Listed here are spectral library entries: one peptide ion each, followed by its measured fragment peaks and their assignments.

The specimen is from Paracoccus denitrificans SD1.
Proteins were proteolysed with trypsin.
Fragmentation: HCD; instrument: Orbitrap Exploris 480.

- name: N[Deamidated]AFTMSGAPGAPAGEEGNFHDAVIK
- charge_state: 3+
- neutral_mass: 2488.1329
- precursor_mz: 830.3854
       MZ  Relative     label
-----------------------------
  175.119         3
  187.071         7        b2
  221.129         3 int FT-CO
  226.118        12   int GAP
  231.113         6 int FT-H2O
  243.134         8
  249.124         7    int FT
  260.197        10        y2
  270.109         2
  288.203         3
  289.118         7
  297.155         2  int APGA
  334.139         7        b3
  354.176         3
  389.180         3
  394.209         2 int PGAPA
  417.179        11    b4-H2O
  423.196         3  int HDAV
  430.175         3
  430.303         5        y4
  435.185        11        b4
  441.208         8
  521.085        28
  548.219         9    b5-H2O
  570.279         2
  658.316         2     y12++
  658.816         3 y12++ 13C
  675.787         6
  682.389         3        y6
  709.314         2
  711.323         3
  711.668         2
  725.322        12
  733.856         2 y14-NH3++
  742.362        45     y14++
  763.313         6    b8-H2O
  777.878         8     y15++
  781.869         6
  797.909         2
  798.397         7
  806.393         3     y16++
  845.901         3 y17-H2O++
  846.414         3 y17-NH3++
  854.918        82     y17++
  855.418       100 y17++ 13C
  890.431         5     y18++
  919.444         3
  961.504         2
  962.466         7     y20++
  969.951         3
 1000.511         6        y9
 1026.488         2
 1028.476         5
 1075.016         6
 1129.554         8       y10
 1205.568        11
 1224.526         9
 1304.631         2
 1315.634         8       y12
 1386.661         7       y13
 1391.675         2
 1483.714        35       y14
 1611.771         2       y16
 1708.823         6       y17
$$$$
Match probability: 98%

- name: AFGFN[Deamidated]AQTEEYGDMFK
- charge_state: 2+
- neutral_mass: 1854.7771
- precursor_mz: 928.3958
       MZ  Relative     label
-----------------------------
  129.102         7    y1-H2O
  130.087         7    y1-NH3
  141.065         7
  147.113        12        y1
  159.076        15 int N[Deamidated]A-CO
  159.290         6
  177.102        28 int FG-CO
  187.072         7 int N[Deamidated]A
  191.118        74        a2
  205.097        18    int FG
  219.113        66        b2
  231.113         4
  263.101         5 int FN[Deamidated]
  271.107         8
  276.134        90        b3
  294.181        20        y2
  315.130        12 int N[Deamidated]AQ
  320.124         5 int GFN[Deamidated]
  321.159         4
  334.138         7 int FN[Deamidated]A
  336.118         4   int YGD
  363.166         6
  378.181         6
  391.161        10 int GFN[Deamidated]A
  395.207        30        a4
  417.176         5
  423.206         5        b4
  425.222        23        y3
  462.199         8 int FN[Deamidated]AQ
  467.191         4 int FGFN[Deamidated]
  519.220         5
  538.229         7        b5
  540.250        10        y4
  581.271         5        a6
  597.269        39        y5
  609.267         6        b6
  615.260         8 y10-H2O++
  674.269         5
  695.255         4
  708.291         7 y12-H2O++
  753.333         5
  760.332        47        y6
  790.831        16     y13++
  819.345         6     y14++
  871.367         8    y7-H2O
  889.375        29        y7
  981.443         8
 1000.421         5
 1009.368         5
 1018.418        37        y8
 1080.513         4
 1101.443         6
 1119.465        76        y9
 1209.566         7
 1229.513        15   y10-H2O
 1230.500        38   y10-NH3
 1247.523        49       y10
 1308.634         5
 1318.562        35       y11
 1415.573         8   y12-H2O
 1416.567        12   y12-NH3
 1433.588       100       y12
 1580.660         6       y13
 1637.683        21       y14
$$$$
Match probability: 99%

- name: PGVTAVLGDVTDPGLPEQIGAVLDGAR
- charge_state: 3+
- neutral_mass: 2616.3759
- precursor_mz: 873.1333
       MZ  Relative     label
-----------------------------
  199.108        12 int PE-CO
  227.102        24    int PE
  231.098         7
  232.140        16
  240.171         6
  244.129        11
  268.165         8   int PGL
  288.118        10
  303.178        33        y3
  331.210        10
  355.161        65   int PEQ
  418.205        10        y4
  426.239        11        b5
  430.277         8
  440.256         8
  468.245        14  int LPEQ
  491.276         6 y10-H2O++
  514.287         5
  525.305        19        b6
  531.288        19        y5
  593.344         8
  604.820        11 y12-NH3++
  613.331        49     y12++
  630.358        16        y6
  638.386        16        b7
  641.810        11
  642.307        13
  650.362        39
  691.844         6
  701.394        13        y7
  732.862         7
  733.364        10
  746.909         7     y15++
  747.413        12 y15++ 13C
  755.355         6
  758.414       100        y8
  761.391         8
  778.419        42
  797.885         9
  810.434        18        b9
  868.430         6
  871.500        35        y9
  891.503        31
  909.502        12       b10
  982.518         7
  999.554        26       y10
 1004.586        11
 1005.589        13
 1010.547         7       b11
 1026.515         6
 1125.579        48       b12
 1128.594        10       y11
 1133.634         6
 1134.631        11
 1207.639         7   y12-H2O
 1225.653        95       y12
 1234.670        10
 1235.684        12
 1279.654        31       b14
 1282.626        10
 1283.611         9
 1374.723         6   b15-H2O
 1382.691         6
 1392.735        33       b15
$$$$
Match probability: 99%

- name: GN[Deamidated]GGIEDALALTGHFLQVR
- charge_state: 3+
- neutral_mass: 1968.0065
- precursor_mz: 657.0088
       MZ  Relative     label
-----------------------------
  136.076        17
  143.118        30 int GI-CO
  145.061        13        a2
  157.133        31 int AL-CO
  159.092        18
  171.113        18    int GI
  173.056        50        b2
  175.119        37        y1
  184.072        14
  185.128        21    int AL
  187.072         7    int DA
  201.123        13
  214.119        16
  215.139         7    int LT
  229.118        14
  230.077        36        b3
  241.092        23
  243.134         7    int IE
  245.076        21    int ED
  256.166         7   int ALA
  269.089        36    b4-H2O
  272.135         7
  287.098        26        b4
  300.155        22   int GIE
  315.166         8
  316.113        42   int EDA
  354.178        18
  358.162        12   int IED
  360.199        32
  371.192        17  int DALA
  372.188        81        a5
  400.182        13        b5
  400.231         7      y6++
  411.185         7
  429.198        18  int IEDA
  431.237        53
  479.268        16      y8++
  482.224         7
  500.233        17
  515.333        25        y4
  535.809        23      y9++
  560.279        43
  571.328        48     y10++
  627.871        35     y11++
  662.395        35        y5
  663.390        36     y12++
  673.752        14
  674.253        14
  675.304        82
  682.258        14
  720.904        37     y13++
  774.373        23
  776.416        26 y14-H2O++
  785.424        91     y14++
  799.462        26        y6
  841.966        13     y15++
  856.480        70        y7
  870.973        14
  894.405        15
  903.417        13
  957.526       100        y8
 1070.609        63        y9
 1141.648        62       y10
 1254.730        17       y11
$$$$
Match probability: 95%